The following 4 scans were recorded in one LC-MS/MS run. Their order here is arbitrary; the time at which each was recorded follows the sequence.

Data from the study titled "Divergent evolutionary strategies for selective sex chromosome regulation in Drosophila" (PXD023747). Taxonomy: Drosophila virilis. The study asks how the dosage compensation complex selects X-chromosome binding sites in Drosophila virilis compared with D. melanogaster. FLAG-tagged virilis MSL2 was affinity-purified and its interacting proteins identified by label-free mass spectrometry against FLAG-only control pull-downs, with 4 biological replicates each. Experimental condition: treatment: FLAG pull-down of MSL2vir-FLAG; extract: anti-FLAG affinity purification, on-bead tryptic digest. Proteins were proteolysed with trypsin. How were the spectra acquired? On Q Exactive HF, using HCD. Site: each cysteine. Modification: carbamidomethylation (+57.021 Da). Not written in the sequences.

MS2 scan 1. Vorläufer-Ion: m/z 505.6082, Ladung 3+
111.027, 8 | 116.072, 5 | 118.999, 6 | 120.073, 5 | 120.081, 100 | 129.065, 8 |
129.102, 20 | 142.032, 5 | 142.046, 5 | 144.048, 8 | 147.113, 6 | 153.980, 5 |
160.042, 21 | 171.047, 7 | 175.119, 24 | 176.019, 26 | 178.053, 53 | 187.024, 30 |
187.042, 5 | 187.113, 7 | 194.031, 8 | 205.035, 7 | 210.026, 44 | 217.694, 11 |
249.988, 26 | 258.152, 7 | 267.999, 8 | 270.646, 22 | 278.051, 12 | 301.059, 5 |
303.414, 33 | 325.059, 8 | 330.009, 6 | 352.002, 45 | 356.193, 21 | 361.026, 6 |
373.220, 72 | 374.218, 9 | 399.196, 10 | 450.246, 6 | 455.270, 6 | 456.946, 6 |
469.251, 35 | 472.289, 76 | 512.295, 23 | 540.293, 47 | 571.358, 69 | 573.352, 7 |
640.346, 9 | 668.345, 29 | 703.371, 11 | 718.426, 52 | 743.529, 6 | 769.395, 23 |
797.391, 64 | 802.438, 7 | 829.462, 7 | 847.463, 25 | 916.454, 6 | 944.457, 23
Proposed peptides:
1. RTPGGAQEFVVPTR, probability 99%
Fragment assignments:
  120.081 imm F
  129.065 int. GA
  175.119 y1
  187.113 y3^2
  258.152 b2
  270.646 b6^2
  356.193 y3-NH3
  373.220 y3
  399.196 b8^2
  455.270 y4-NH3
  469.251 b5
  472.289 y4
  512.295 a6
  540.293 b6
  571.358 y5
  668.345 b7
  718.426 y6
  769.395 a8
  797.391 b8
  829.462 y7-H2O
  847.463 y7
  944.457 b9
RT (min): 50.2

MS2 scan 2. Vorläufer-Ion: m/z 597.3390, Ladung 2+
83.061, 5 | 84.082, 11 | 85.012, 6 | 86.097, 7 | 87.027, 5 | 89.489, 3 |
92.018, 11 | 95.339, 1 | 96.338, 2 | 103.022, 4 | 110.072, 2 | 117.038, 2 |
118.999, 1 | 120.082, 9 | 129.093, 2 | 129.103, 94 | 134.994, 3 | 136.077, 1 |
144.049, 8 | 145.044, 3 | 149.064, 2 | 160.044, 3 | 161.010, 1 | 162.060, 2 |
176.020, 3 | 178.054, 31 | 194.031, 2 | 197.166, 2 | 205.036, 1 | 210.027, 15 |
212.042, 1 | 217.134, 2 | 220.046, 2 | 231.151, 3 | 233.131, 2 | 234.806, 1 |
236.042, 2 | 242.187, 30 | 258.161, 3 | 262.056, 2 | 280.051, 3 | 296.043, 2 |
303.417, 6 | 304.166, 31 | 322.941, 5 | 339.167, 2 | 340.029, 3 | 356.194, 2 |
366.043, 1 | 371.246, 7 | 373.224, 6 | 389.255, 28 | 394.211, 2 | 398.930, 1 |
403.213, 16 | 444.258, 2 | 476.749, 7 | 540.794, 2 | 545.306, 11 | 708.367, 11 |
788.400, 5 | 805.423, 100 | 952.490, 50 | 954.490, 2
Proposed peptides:
1. IKFPYTAPTR, probability 99%
Fragment assignments:
  84.082 imm K-NH3
  86.097 imm L/I
  120.082 imm F
  136.077 imm Y
  242.187 b2
  356.194 y3-NH3
  371.246 b3-H2O
  373.224 y3
  389.255 b3
  394.211 y7-H2O^2
  403.213 y7^2
  444.258 y4
  476.749 y8^2
  540.794 y9^2
  545.306 y5
  708.367 y6
  788.400 y7-NH3
  805.423 y7
  952.490 y8
RT (min): 52.1

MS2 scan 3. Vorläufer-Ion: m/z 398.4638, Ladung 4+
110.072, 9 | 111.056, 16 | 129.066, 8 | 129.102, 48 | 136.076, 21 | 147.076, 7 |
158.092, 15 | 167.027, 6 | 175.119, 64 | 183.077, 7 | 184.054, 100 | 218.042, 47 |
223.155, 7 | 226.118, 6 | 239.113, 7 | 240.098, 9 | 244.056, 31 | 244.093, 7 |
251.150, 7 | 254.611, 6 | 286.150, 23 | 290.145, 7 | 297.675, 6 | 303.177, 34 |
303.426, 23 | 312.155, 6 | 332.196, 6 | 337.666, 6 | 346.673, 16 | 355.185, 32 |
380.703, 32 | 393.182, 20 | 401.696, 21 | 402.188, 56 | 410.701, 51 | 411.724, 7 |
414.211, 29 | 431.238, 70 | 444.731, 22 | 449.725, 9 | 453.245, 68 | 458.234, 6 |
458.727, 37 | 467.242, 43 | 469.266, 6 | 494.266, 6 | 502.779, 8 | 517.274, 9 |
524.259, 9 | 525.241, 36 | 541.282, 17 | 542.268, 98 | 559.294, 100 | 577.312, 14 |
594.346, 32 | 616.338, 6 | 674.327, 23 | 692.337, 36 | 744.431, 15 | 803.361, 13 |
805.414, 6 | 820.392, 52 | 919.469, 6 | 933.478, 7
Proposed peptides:
1. KRYEDQLVQQQR, probability 99%
Fragment assignments:
  136.076 imm Y
  158.092 y1-NH3
  175.119 y1
  244.093 int. DQ
  286.150 y2-NH3
  303.177 y2
  337.666 b5-H2O^2
  346.673 b5^2
  401.696 b6-H2O^2
  402.188 b6-NH3^2
  410.701 b6^2
  414.211 y3-NH3
  431.238 y3
  458.234 b7-H2O^2
  458.727 b7-NH3^2
  467.242 b7^2
  541.282 y4-H2O
  542.268 y4-NH3
  559.294 y4
  577.312 b4
  674.327 b5-H2O
  692.337 b5
  803.361 b6-NH3
  820.392 b6
  933.478 b7
RT (min): 42.0

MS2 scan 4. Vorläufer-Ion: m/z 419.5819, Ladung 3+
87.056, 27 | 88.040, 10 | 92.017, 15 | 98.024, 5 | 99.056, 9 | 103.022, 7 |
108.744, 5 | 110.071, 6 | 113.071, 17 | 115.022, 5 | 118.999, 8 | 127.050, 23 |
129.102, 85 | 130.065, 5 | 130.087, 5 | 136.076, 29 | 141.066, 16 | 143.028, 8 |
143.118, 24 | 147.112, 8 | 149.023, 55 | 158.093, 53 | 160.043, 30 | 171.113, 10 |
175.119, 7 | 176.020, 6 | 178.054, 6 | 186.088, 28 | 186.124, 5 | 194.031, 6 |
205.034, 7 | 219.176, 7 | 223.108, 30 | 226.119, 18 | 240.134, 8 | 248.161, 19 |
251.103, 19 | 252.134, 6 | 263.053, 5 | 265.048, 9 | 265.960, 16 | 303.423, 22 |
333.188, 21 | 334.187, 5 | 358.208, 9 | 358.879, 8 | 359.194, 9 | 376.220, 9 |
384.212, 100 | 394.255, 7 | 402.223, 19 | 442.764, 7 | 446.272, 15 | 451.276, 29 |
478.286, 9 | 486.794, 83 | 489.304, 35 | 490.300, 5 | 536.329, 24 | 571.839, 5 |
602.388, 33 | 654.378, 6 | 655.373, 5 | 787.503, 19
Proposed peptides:
1. NAVANGKLIQTK, probability 99%
Fragment assignments:
  87.056 a1
  129.102 y1-H2O
  130.087 y1-NH3
  147.112 y1
  158.093 a2
  186.088 b2
  248.161 y2
  358.208 y3-H2O
  359.194 y3-NH3
  376.220 y3
  394.255 y7^2
  442.764 y8-NH3^2
  451.276 y8^2
  478.286 y9-NH3^2
  486.794 y9^2
  489.304 y4
  536.329 y10^2
  602.388 y5
  787.503 y7
RT (min): 43.2